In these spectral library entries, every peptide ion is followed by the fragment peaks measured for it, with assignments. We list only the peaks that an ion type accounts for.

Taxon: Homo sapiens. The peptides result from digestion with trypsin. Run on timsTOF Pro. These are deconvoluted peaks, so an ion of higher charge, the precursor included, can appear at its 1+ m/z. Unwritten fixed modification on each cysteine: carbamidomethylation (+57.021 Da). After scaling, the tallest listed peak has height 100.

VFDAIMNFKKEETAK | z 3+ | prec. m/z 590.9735
1524.778		100 y13
1671.852		52 y14
1409.745		35 y12
1225.628		12 y10
1770.915		10 precursor
1338.709		8 y11
1094.585		6 y9
980.550		6 y8
334.142		5 FDA internal
433.212		4 b4
827.427		4 y14-H2O++
539.289		2 y9-NH3++
833.471		2 y7
247.143		2 b2
Conf.: confident

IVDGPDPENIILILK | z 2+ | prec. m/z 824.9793
1052.676		100 y9
597.296		62 b6
632.880		39 y11++
718.896		38 y13++
680.396		35 PENIIL internal
1264.770		33 y11
328.184		30 b3
373.278		30 y3
599.446		28 y5
1436.805		28 y13
385.204		28 b4
816.471		23 precursor-NH3++
260.199		20 y2
Conf.: confident